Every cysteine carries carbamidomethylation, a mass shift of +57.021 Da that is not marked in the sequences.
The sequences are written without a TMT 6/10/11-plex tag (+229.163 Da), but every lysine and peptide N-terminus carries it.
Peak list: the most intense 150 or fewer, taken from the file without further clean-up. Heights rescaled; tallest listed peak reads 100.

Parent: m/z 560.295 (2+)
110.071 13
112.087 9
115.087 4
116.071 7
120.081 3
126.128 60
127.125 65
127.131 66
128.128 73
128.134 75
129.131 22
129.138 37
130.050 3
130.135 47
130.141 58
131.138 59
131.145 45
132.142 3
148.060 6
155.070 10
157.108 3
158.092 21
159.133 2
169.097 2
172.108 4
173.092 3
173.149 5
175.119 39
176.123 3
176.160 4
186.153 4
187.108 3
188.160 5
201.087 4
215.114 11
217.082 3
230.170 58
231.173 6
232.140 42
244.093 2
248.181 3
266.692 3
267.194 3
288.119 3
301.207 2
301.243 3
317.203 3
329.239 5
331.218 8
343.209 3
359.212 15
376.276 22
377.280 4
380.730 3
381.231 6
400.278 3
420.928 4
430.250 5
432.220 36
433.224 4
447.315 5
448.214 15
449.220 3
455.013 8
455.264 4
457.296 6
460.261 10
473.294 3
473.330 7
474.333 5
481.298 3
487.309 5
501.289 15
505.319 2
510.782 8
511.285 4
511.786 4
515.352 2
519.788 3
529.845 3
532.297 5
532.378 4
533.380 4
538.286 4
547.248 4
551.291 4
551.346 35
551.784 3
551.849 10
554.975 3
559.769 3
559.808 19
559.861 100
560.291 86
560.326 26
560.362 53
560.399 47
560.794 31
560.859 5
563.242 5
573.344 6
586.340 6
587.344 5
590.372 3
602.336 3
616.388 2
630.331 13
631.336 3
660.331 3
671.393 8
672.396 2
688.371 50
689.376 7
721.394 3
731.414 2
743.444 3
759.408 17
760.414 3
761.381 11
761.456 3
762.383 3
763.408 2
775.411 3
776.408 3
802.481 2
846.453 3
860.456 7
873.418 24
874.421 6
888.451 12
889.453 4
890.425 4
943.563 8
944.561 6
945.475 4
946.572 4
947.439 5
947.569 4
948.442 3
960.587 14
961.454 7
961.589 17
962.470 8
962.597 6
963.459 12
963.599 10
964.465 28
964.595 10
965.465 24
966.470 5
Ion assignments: y1 +R (175.119), y2 +G (232.140), y4 +AE (432.220), y5 +D (547.248), y6 +I (660.331), y7 +T (761.381), b1 +E (359.212), b2 +T (460.261), b3 +I (573.344), b4 +D (688.371), b5 +A (759.408), b6 +E (888.451), b7 +G (945.475), y1-H2O (157.108), y1-NH3 (158.092), y2-NH3 (215.114), a1 (331.218), a5 (731.414), a6 (860.456), precursor-H2O++ (551.291), precursor-NH3++ (551.784), precursor++ (560.291), R-NH3 immonium (112.087), whole tag (230.170), reporter ion (126.128), reporter ion (127.125), reporter ion (127.131), reporter ion (128.128), reporter ion (128.134), reporter ion (129.131), reporter ion (129.138), reporter ion (130.135), reporter ion (130.141), reporter ion (131.138), reporter ion (131.145), reporter ion M+1 (132.142), y1 M+1 (176.123), whole tag M+1 (231.173), y4 M+1 (433.224), b4 M+1 (689.376), b5 M+1 (760.414), y7 M+1 (762.383), b6 M+1 (889.453)
Potential peptides: {"ETIDAEGR": 0.99}
Modifications: only the fixed ones
Bonds covered: 7 of 7
Taxon: Mus musculus
Observed mass: 1118.575 Da
Order not shown by the fragments: none

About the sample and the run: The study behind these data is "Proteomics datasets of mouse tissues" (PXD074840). The sample material stems from Mus musculus. Proteins were digested with trypsin. Instrument: Orbitrap Exploris 240 (fragmentation by HCD).